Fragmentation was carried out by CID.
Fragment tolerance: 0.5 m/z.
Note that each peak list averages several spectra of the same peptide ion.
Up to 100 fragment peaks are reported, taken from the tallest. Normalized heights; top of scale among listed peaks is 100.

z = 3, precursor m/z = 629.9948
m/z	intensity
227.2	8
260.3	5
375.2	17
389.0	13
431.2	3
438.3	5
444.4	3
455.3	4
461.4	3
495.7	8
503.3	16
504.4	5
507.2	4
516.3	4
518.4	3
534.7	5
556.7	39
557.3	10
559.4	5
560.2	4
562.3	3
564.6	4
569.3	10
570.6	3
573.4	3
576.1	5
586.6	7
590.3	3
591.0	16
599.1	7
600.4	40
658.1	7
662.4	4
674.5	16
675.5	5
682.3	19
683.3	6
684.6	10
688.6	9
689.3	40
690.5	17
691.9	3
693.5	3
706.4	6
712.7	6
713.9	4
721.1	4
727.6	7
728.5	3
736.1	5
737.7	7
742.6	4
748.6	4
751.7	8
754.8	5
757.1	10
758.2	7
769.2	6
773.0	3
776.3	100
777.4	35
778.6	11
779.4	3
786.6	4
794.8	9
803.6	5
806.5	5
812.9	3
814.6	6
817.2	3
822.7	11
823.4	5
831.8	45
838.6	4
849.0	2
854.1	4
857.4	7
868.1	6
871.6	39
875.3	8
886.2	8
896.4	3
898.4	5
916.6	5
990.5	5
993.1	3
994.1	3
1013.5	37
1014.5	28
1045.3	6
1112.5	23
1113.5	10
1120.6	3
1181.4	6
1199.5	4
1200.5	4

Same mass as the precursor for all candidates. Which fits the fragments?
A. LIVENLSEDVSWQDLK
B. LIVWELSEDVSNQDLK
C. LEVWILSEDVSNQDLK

Choice A, LIVENLSEDVSWQDLK.

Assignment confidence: 99%
Annotation:
ion	m/z
y6	776.3
y14 2+	831.8
b11 2+	600.4
y5	689.3
b10 2+	556.7
b15 2+	871.6
b9	1013.5
y6 isotope	777.4
b9 isotope	1014.5
b10	1112.5
b6	682.3
y3	375.2
y4	503.3
y6 2+	389.0
b13 2+	757.1
b10 isotope	1113.5
b12-H2O 2+	684.6
b5	569.3
b2	227.2
y8 2+	495.7
y7-H2O	857.4
b6 isotope	683.3
y8	990.5
b8	898.4
y4 isotope	504.4
b4	455.3
b11	1199.5